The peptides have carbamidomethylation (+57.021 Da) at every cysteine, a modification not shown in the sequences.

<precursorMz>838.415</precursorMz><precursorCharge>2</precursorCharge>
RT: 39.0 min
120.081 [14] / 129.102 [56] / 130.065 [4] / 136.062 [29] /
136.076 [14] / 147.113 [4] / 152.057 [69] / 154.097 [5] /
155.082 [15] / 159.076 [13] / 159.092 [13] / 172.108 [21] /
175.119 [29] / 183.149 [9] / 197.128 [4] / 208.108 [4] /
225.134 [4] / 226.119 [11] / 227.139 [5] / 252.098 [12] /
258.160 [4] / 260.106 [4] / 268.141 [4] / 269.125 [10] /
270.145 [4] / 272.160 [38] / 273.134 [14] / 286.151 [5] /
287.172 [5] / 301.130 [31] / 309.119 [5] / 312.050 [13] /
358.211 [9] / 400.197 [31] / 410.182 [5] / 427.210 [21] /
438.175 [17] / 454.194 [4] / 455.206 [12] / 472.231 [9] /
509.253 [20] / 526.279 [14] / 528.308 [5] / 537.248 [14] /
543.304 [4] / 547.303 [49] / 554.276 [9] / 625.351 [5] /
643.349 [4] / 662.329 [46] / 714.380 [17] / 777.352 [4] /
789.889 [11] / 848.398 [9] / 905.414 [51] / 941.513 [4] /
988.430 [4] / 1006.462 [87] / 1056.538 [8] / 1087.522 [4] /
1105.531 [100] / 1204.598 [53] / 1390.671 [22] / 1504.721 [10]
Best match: [Carbamyl]-KNWVVTGADDMQIR (confidence 0.99)
Theoretical neutral mass: 1674.8148 Da | Explained intensity: 56% | Protein match: Coatomer subunit beta' (COPB2, P35606) | Protein positions: 69-82 | Protein's organism: Homo sapiens | Order not fixed by the main ion series: M11-I13
Assigned peaks: 159.08 -> TG internal, 159.09 -> W immonium, 172.11 -> b1, 175.12 -> y1, 260.11 -> MQ internal, 268.14 -> b2-H2O, 269.13 -> b2-NH3, 273.13 -> NW-CO internal, 286.15 -> b2, 301.13 -> NW internal, 400.20 -> NWV internal, 455.21 -> b3-NH3, 472.23 -> b3, 547.30 -> y4, 554.28 -> b4-NH3, 662.33 -> y5, 777.35 -> y6, 848.40 -> y7, 905.41 -> y8, 1006.46 -> y9, 1087.52 -> y10-H2O, 1105.53 -> y10, 1204.60 -> y11, 1390.67 -> y12, 1504.72 -> y13

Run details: Origin (species): Homo sapiens. Conditions of this sample: material: lung tissue; clinical group: lung squamous cell carcinoma tumor; method: label-free LC-MS/MS, Q Exactive, basic reversed-phase fractionation; fraction: bRPLC fraction 05. Peptides were generated by digestion with trypsin. Fragmentation method: HCD.